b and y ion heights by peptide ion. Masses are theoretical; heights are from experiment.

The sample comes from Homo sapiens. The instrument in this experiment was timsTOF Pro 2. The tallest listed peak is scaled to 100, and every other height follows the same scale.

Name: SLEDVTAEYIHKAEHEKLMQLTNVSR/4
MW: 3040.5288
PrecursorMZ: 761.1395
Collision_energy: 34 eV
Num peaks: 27
201.123 61 b2
262.151 38 y2
330.166 53 b3
445.193 78 b4
474.750 29 y8++
576.310 100 y5
595.340 14 y10++
629.801 13 b11++
645.309 29 b6
659.861 25 y11++
689.394 67 y6
716.346 54 b7
728.390 14 y12++
817.453 12 y7
828.430 86 y14++
862.418 27 b15++
892.478 16 y15++
948.493 28 y8
961.007 86 y16++
1017.549 29 y17++
1061.577 36 y9
1099.081 13 y18++
1189.672 36 y10
1233.620 56 b21++
1258.595 12 b11
1318.715 45 y11
1455.774 29 y12

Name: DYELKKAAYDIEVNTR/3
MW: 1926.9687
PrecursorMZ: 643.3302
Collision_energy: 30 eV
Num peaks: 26
279.098 27 b2
390.210 100 y3
408.140 63 b3
460.248 55 b8++
489.278 98 y4
505.251 48 y8++
521.224 41 b4
541.779 70 b9++
599.293 86 b10++
618.321 66 y5
640.336 47 y11++
655.835 51 b11++
720.356 12 b12++
731.405 82 y6
760.925 36 y13++
769.891 39 b13++
777.414 36 b6
825.446 34 y14++
846.432 52 y7
919.488 14 b8
1009.495 33 y8
1080.532 49 y9
1082.552 25 b9
1151.569 14 y10
1197.579 25 b10
1310.663 34 b11

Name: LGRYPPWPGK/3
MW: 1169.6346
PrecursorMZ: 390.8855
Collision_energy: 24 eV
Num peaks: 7
294.169 100 b5++
301.187 78 y3
327.214 42 b3
487.266 22 y4
490.277 57 b4
584.319 47 y5
587.330 52 b5

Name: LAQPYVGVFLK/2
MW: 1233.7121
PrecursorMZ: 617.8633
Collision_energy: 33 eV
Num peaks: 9
260.197 41 y2
313.187 37 b3
407.265 29 y3
410.240 51 b4
563.355 74 y5
662.424 100 y6
825.487 24 y7
922.540 74 y8
1050.598 13 y9

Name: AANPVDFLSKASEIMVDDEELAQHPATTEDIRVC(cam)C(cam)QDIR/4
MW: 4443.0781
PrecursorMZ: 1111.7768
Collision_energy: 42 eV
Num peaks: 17
288.203 29 y2
610.305 52 y9++
782.864 52 y12++
787.898 42 b15++
828.425 41 b8
868.906 50 y14++
915.457 22 b9
917.433 100 y15++
985.962 62 y16++
1016.980 29 b19++
1085.510 25 y18++
1114.589 20 b11
1138.044 11 b21++
1201.621 9 b12
1237.591 24 b23++
1306.121 22 b24++
1386.122 22 y23++

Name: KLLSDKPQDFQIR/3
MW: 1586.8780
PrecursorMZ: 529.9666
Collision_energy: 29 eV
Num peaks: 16
288.203 85 y2
416.262 31 y3
442.302 74 b4
452.238 93 y7++
516.285 55 y8++
557.329 100 b5
563.330 80 y4
617.315 58 y10++
673.857 76 y11++
678.357 16 y5
685.424 38 b6
730.399 35 y12++
806.416 41 y6
903.468 70 y7
1031.563 34 y8
1146.590 41 y9

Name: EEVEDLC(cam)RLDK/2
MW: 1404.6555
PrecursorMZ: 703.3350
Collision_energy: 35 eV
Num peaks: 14
259.092 79 b2
262.140 64 y2
358.161 48 b3
375.224 28 y3
487.203 23 b4
531.325 52 y4
602.230 56 b5
691.356 80 y5
804.440 47 y6
919.467 26 y7
1048.509 100 y8
1144.530 12 b9
1147.578 36 y9
1259.557 12 b10

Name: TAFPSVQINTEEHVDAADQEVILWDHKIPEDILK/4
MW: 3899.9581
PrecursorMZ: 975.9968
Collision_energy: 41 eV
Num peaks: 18
320.160 17 b3
417.213 16 b4
488.308 17 y4
546.824 53 y9++
603.314 59 b6
697.377 36 y11++
714.403 42 y6
731.372 38 b7
827.487 100 y7
870.415 62 b16++
1081.578 73 y18++
1092.641 36 y9
1117.097 53 y19++
1174.610 69 y20++
1292.674 33 y22++
1393.747 16 y11
1506.832 50 y12
1619.916 17 y13

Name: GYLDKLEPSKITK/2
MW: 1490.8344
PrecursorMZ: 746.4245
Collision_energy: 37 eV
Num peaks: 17
248.160 76 y2
334.176 29 b3
361.245 33 y3
449.203 29 b4
576.372 51 y5
577.298 80 b5
673.424 77 y6
690.382 25 b6
802.467 53 y7
819.425 75 b7
915.551 100 y8
1043.646 71 y9
1131.604 48 b10
1158.673 28 y10
1244.688 30 b11
1271.757 27 y11
1345.736 28 b12

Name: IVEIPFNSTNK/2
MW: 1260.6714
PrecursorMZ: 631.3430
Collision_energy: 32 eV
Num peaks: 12
213.160 41 b2
342.202 68 b3
362.203 11 y3
449.235 20 y4
455.286 18 b4
563.278 5 y5
710.347 29 y6
807.400 100 y7
920.484 20 y8
1001.530 16 b9
1049.526 47 y9
1148.595 13 y10

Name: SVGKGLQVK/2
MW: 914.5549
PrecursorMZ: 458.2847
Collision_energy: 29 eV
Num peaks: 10
372.224 35 b4
374.240 100 y3
429.246 27 b5
487.324 26 y4
542.330 65 b6
544.345 73 y5
670.388 48 b7
672.440 51 y6
729.462 58 y7
769.457 15 b8

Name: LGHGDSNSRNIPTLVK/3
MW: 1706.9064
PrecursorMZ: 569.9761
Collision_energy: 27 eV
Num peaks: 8
279.186 51 y5++
460.313 86 y4
462.718 39 b9++
557.366 100 y5
576.281 49 b11++
781.408 15 b15++
784.493 24 y7
1151.555 12 b11

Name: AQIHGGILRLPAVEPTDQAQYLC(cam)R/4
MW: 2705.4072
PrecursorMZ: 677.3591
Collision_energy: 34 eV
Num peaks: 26
335.150 47 y2
448.234 11 y3
450.246 53 b4
473.783 30 b9++
507.267 24 b5
530.325 14 b10++
578.851 60 b11++
611.297 75 y4
614.370 43 b12++
626.293 56 y10++
663.904 46 b13++
677.373 13 b7
728.425 57 b14++
739.356 51 y5
740.348 55 y12++
790.457 25 b8
810.393 59 y6
884.989 11 b17++
938.451 100 y7
946.558 15 b9
949.018 11 b18++
984.537 24 b19++
1053.478 11 y8
1059.642 13 b10
1227.732 28 b12
1455.843 26 b14

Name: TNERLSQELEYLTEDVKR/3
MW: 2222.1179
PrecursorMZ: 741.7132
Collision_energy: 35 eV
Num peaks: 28
303.214 23 y2
345.140 61 b3
351.182 57 b6++
374.203 100 y6++
402.282 43 y3
415.212 10 b7++
430.745 32 y7++
479.733 22 b8++
501.242 50 b4
512.277 65 y8++
517.309 44 y4
536.275 48 b9++
576.798 32 y9++
600.796 59 b10++
614.326 33 b5
646.352 44 y5
701.358 53 b6
738.870 22 b12++
747.400 35 y6
829.416 55 b7
860.484 50 y7
958.459 25 b8
1023.547 50 y8
1071.543 41 b9
1152.589 32 y9
1200.585 51 b10
1265.674 19 y10
1363.649 10 b11